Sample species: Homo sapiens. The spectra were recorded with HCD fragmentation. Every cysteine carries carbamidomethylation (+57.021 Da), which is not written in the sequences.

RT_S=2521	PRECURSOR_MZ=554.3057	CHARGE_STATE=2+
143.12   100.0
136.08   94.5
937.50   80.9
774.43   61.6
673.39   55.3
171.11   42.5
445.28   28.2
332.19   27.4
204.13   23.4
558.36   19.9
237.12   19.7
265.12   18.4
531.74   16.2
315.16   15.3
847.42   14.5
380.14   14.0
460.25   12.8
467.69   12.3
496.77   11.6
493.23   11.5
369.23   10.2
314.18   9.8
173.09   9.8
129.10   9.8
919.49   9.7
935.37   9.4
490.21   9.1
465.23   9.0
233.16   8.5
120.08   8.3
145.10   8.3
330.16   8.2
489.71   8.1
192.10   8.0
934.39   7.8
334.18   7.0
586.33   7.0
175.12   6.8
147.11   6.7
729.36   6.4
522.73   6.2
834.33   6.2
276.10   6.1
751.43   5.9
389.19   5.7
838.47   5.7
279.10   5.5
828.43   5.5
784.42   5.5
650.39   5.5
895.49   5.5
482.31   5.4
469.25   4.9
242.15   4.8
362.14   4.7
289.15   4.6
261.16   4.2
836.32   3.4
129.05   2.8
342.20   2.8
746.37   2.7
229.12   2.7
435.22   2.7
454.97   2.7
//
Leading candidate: AVYTDIIQGK
Estimated probability: 0.99
Modified residues: none | Formula: C50H82N12O16 | Matched intensity: 73% | Protein's organism: Homo sapiens | Order not shown by the fragments: A1-V2
Assignments:
mz,ion
143.12,a2
136.08,imm Y
937.50,y8
774.43,y7
673.39,y6
171.11,b2
445.28,y4
332.19,y3
204.13,y2
558.36,y5
237.12,int(YT-CO)
265.12,int(YT)
315.16,y3-NH3
380.14,int(YTD)
460.25,y8-H2O^2
493.23,int(YTDI)
314.18,y3-H2O
129.10,y1-H2O
919.49,y8-H2O
330.16,int(TDI)
334.18,b3
147.11,y1
469.25,y8^2
242.15,int(IQ)
362.14,int(YTD-H2O)
342.20,int(DII)
229.12,int(DI)
435.22,b4